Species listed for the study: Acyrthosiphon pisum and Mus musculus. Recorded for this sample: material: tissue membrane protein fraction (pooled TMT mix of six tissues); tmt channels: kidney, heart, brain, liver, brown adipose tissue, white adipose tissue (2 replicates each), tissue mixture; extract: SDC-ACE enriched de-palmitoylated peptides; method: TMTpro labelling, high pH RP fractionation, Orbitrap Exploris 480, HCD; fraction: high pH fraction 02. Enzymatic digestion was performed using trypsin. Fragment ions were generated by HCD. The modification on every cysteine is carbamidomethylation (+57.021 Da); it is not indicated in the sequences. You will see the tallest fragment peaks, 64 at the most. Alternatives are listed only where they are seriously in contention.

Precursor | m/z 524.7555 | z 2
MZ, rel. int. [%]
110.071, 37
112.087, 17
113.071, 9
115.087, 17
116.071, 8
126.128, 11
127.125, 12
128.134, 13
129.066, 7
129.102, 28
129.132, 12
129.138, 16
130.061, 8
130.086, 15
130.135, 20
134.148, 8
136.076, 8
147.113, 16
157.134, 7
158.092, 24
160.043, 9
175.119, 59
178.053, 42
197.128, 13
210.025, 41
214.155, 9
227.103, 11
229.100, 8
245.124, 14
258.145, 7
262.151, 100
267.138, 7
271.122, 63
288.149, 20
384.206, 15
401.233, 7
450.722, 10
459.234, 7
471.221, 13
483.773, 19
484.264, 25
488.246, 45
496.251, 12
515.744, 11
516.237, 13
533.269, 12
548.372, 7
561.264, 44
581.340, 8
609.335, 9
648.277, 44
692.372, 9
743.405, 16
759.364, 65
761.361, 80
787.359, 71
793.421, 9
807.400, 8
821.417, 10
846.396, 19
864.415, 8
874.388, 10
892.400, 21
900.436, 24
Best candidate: MRLCPESR
P(correct): 0.99
Not ruled out: nothing close
Formula: C41H73N15O13S2
Calculated monoisotopic mass: 1047.4954 Da
Precursor mass error: +1.0 ppm
Bond coverage: 6 of 7
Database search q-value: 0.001
From protein: Tight junction protein 1 (Tjp1, P39447)
Protein positions: 741-748
Protein's organism: Mus musculus
Order taken from the database: P5-E6
Peak assignments: [(112.087, "immonium R-NH3"), (158.092, "y1-NH3+"), (175.119, "y1+"), (227.103, "int. PE"), (245.124, "y2-NH3+"), (262.151, "y2+"), (271.122, "b2-NH3+"), (288.149, "b2+"), (384.206, "b3-NH3+"), (401.233, "b3+"), (450.722, "y7-NH3++"), (459.234, "y7++"), (471.221, "y4-NH3+"), (488.246, "y4+"), (515.744, "precursor-H2O++"), (516.237, "precursor-NH3++"), (533.269, "a4+"), (561.264, "b4+"), (648.277, "y5+"), (759.364, "a6+"), (761.361, "y6+"), (787.359, "b6+"), (846.396, "a7+"), (874.388, "b7+"), (900.436, "y7-NH3+")]